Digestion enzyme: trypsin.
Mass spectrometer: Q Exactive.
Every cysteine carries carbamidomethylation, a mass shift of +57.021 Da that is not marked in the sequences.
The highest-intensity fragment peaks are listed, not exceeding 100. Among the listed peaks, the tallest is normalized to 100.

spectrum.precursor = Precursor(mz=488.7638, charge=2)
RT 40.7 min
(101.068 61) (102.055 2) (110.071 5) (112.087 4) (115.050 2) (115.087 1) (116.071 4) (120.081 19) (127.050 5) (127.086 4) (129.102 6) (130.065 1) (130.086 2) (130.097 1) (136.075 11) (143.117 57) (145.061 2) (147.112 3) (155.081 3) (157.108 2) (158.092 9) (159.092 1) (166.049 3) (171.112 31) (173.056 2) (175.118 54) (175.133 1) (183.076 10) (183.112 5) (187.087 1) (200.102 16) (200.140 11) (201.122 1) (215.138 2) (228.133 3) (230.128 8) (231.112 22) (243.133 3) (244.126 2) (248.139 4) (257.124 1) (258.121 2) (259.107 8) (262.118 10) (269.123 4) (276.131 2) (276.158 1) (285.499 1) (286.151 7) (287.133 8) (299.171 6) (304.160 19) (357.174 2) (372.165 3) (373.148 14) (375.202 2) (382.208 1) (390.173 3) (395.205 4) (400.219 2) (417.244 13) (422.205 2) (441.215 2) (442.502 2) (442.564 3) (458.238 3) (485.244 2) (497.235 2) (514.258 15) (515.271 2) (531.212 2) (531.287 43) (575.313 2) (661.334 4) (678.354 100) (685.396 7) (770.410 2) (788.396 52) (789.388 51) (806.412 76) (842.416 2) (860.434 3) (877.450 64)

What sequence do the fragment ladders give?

Precursor at m/z 488.7638 and 2+, hence neutral mass 975.513 Da.

y ladder as read from the C-terminus, with water plus a proton (19.018) as the base:
y1 175.118: +156.100 = R
y2 304.160: +129.042 = E
y3 417.244: +113.084 = L/I
y4 531.287: +114.043 = N
y5 678.354: +147.067 = F
y6 806.412: +128.058 = Q
y7 877.450: +71.038 = A
Last y ion to whole peptide (MH+): 99.07 = V

Reading from the N-terminal end, the b series starts at a proton (1.007):
b2 171.112: +170.105 = a gap (could be A + V, or G + L/I, in either order)
b3 299.171: +128.059 = Q

The spectrum is assigned to VAQFNLER, calculated mass 975.514 Da. The steps do not tell L from I, so the letters chosen there are not shown by the ladders.

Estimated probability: 99%
Assignments: y1 175.118; y2 304.160; y3 417.244; y4 531.287; y5 678.354; y6 806.412; y7 877.450; b2 171.112; b3 299.171; y1-H2O 157.108; y1-NH3 158.092; y2-H2O 286.151; y2-NH3 287.133; y3-NH3 400.219; y4-NH3 514.258; y5-NH3 661.334; y6-H2O 788.396; y6-NH3 789.388; a2 143.117; internal AQ 200.102; internal NL-CO 200.140; internal LE-CO 215.138; internal NL 228.133; internal LE 243.133; internal QF-CO 248.139; internal FN 262.118; internal QF 276.131; internal NLE 357.174; internal FNL 375.202; internal QFN 390.173; immonium E 102.055; immonium R-NH3 112.087; immonium F 120.081